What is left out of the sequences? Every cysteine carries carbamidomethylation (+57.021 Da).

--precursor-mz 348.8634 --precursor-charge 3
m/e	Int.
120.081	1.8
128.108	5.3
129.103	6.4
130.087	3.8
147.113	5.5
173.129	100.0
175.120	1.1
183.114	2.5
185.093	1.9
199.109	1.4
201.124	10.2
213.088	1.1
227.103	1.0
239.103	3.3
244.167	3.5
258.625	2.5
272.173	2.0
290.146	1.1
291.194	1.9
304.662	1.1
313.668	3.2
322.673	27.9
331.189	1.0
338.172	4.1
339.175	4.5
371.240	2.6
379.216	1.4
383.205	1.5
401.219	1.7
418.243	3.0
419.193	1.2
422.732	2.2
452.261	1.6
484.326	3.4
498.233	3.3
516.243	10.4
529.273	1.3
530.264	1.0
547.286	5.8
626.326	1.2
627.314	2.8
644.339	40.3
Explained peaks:
147.113: y1 +K
418.243: y3 +RD
547.286: y4 +E
644.339: y5 +P
322.673: y5^2
379.216: y6^2 +L
422.732: y7^2 +S
201.124: b2 +SL
129.103: y1-H2O
130.087: y1-NH3
401.219: y3-NH3
529.273: y4-H2O
530.264: y4-NH3
626.326: y5-H2O
627.314: y5-NH3
313.668: y5-H2O^2
183.114: b2-H2O
173.129: a2
199.109: internal-PE-CO
227.103: internal-PE
383.205: internal-PER
498.233: internal-PERD
Best candidate: SLSLPERDK
How sure: 0.99
Formula: C44H77N13O16
Monoisotopic mass: 1043.5611 Da
Error: +6.9 ppm
Intensity explained: 80%
Cleavages seen: 6 of 8
Protein match: Utrophin (UTRN, P46939)
Location: 2151-2159
Organism: Homo sapiens
Neutral mass: 1043.568 Da
Stretches of unproven order: S1-L2, R7-D8

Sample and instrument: Sample origin: Homo sapiens. Sample details: method: Q Exactive, LC-MS/MS. Proteins were digested with trypsin. Fragmentation technique: HCD.